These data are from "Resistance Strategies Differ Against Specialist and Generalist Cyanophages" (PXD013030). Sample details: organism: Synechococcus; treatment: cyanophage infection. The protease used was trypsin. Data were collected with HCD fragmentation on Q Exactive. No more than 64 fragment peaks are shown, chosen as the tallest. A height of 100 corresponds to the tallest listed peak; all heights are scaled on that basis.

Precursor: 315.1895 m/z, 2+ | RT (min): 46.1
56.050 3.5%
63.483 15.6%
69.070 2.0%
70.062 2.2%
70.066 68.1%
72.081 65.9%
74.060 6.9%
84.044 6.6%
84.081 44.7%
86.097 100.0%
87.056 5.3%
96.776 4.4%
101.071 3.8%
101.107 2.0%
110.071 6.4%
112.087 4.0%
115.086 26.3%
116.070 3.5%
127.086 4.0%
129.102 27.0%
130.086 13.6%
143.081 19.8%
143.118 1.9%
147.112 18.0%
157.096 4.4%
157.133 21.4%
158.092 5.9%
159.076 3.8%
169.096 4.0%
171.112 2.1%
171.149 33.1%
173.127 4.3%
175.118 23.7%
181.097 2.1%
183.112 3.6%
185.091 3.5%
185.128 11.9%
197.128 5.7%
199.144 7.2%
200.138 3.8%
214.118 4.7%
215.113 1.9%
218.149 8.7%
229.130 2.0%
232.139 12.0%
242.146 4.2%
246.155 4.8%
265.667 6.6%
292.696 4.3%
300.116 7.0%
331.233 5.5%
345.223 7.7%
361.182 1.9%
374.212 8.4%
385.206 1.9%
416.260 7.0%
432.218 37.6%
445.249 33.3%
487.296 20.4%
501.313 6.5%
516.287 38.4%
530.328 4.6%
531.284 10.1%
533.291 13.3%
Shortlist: {"AAAAVAR": "98%"}
Mods: none; Elemental formula: C26H48N10O8; Error: -1.9 ppm; Intensity explained: 23%; Precursor neutral mass: 628.364 Da
Ion assignments: 72.081 -> imm. V, 112.087 -> imm. R-17, 115.086 -> a_2, 143.081 -> b_2, 158.092 -> y_1-17, 175.118 -> y_1, 214.118 -> b_3, 229.130 -> y_2-17, 246.155 -> y_2, 345.223 -> y_3, 416.260 -> y_4, 487.296 -> y_5